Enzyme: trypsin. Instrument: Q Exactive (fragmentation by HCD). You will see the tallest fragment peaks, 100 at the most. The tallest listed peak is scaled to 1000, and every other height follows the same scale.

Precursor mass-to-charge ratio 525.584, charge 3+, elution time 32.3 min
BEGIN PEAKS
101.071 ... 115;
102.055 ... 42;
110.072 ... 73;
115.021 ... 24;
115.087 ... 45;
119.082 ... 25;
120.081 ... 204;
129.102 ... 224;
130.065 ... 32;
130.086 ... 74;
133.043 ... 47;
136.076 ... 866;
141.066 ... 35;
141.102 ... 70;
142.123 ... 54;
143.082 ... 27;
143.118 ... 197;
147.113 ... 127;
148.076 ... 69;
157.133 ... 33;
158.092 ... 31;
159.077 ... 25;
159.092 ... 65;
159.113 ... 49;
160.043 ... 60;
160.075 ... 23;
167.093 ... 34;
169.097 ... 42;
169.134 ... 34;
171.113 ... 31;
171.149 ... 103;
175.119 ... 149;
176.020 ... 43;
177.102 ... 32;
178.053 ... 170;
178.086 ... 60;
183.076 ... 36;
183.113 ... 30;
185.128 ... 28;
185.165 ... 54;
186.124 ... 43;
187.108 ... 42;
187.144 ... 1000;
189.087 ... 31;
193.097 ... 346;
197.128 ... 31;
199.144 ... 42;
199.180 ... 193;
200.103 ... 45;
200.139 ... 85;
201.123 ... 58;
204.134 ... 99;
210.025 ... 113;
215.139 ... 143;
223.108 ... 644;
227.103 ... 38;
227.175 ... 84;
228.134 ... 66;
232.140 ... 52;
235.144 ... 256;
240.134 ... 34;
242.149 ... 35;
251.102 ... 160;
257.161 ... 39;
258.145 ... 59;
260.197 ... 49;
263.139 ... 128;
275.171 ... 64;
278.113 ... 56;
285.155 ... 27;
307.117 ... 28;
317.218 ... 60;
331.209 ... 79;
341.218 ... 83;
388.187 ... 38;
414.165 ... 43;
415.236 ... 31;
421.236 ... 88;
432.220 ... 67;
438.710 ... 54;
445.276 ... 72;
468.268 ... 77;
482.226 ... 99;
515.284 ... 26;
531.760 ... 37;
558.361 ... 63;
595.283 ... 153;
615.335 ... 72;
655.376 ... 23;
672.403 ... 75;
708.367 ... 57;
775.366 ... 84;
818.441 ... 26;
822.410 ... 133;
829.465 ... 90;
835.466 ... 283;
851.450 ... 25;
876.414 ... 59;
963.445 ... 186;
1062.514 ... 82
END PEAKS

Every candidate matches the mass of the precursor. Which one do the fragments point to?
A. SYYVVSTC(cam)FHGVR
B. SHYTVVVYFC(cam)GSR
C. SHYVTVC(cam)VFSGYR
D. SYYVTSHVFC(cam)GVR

Answer: A, SYYVVSTC(cam)FHGVR.

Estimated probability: 99%
Peak identities: 110.072 -> imm. H; 120.081 -> imm. F; 133.043 -> imm. C(cam); 136.076 -> imm. Y; 158.092 -> y1-NH3; 175.119 -> y1; 223.108 -> a2; 251.102 -> b2; 257.161 -> y2-NH3; 331.209 -> y3; 388.187 -> y6 2+; 414.165 -> b3; 438.710 -> y7 2+; 468.268 -> y4; 482.226 -> y8 2+; 531.760 -> y9 2+; 615.335 -> y5; 775.366 -> y6; 876.414 -> y7; 963.445 -> y8; 1062.514 -> y9